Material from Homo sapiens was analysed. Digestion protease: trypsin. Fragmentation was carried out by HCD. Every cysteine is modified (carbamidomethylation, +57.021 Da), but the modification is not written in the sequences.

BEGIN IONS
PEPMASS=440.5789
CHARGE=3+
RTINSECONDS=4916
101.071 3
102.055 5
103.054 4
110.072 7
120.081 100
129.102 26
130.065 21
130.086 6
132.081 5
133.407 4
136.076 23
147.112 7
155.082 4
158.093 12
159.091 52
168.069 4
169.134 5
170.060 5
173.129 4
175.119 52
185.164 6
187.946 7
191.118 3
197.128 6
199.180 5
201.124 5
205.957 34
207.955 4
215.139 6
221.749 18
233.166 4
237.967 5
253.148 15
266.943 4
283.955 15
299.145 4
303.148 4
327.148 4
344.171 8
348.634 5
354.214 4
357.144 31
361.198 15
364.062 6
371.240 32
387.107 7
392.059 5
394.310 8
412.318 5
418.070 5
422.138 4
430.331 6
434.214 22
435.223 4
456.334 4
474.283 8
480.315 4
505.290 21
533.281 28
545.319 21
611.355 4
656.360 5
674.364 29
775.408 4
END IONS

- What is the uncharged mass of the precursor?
  1318.715 Da, the result of (m/z minus 1.00728) times 3.

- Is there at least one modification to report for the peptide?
  No, none to report.

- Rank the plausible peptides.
  YRNVLEALWR
How sure: very high

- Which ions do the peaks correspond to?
  102.055 immonium E, 136.076 immonium Y, 158.093 y_1-NH3, 159.091 immonium W, 175.119 y_1, 303.148 b_2-NH3, 344.171 y_2-NH3, 361.198 y_2, 434.214 b_3, 474.283 y_3, 505.290 a_4, 533.281 b_4, 545.319 y_4, 674.364 y_5, 775.408 b_6